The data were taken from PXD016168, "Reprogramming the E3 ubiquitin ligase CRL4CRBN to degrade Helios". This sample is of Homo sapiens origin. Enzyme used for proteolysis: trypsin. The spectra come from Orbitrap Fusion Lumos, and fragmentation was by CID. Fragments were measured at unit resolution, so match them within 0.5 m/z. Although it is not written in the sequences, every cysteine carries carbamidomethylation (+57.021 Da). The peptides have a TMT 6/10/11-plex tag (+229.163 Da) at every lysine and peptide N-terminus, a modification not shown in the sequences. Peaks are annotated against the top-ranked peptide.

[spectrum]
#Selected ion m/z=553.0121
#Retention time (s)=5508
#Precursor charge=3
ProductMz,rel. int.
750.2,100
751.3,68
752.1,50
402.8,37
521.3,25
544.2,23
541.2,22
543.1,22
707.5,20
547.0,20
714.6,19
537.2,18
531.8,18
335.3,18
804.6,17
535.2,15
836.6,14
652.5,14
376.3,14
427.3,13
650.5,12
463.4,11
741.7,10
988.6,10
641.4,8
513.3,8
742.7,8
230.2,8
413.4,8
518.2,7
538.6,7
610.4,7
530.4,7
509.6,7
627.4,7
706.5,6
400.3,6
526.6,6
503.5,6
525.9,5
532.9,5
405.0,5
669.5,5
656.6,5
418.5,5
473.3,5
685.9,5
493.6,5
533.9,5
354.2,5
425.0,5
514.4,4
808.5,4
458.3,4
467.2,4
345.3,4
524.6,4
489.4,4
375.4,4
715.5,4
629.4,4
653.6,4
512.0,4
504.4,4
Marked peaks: y1 +K 376.3; y2 +S 463.4; y3 +F 610.4; y4 +P 707.5; y5 +P 804.6; y5 2+ 402.8; y7 +PS 988.6; y9 2+ +LR 629.4; y10 2+ +L 685.9; b2 +GL 400.3; b3 +L 513.3; b4 +R 669.5; b4 2+ 335.3; b6 2+ +PS 427.3; b8 2+ +PP 524.6; b10 2+ +FS 641.4; b4-NH3 652.5; b6-NH3 836.6; precursor-H2O 3+ 547.0; b4-NH3 iso1 653.6
Best match: GLLRPSPPFSK
Match probability: 99%
PTMs: only the fixed ones; Calculated mass: 1656.0129 Da; Bonds covered: 9 of 10; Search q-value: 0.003; Taxon: Homo sapiens; Measured neutral mass: 1656.014 Da; Order taken from the database: P5-S6